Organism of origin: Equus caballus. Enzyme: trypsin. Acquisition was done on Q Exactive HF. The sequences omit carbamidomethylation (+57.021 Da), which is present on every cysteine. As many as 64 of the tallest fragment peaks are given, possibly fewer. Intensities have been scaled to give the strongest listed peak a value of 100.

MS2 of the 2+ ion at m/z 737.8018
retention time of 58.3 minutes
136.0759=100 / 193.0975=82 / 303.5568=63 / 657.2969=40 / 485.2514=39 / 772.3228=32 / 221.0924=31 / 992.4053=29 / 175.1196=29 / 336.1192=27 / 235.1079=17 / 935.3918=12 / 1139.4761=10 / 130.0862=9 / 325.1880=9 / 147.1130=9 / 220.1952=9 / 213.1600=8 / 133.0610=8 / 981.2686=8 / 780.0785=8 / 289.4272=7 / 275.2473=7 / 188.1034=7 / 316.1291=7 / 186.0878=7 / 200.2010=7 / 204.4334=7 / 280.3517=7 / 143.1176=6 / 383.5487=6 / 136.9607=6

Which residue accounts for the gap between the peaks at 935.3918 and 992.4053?
The step is 57.0135; glycine (G) has residue mass 57.0215 and matches it.

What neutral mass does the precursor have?
1473.589 Da [(m/z − 1.00728) × 2].

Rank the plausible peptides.
GYDFGYDGDFYR
Confidence in the match: secure, 99%

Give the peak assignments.
175.1196: y1
485.2514: y3
657.2969: y5
772.3228: y6
935.3918: y7
992.4053: y8
1139.4761: y9
221.0924: b2
336.1192: b3
193.0975: a2
136.0759: immonium Y

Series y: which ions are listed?
y1, y3, y5, y6, y7, y8 and y9.

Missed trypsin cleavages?
No, none.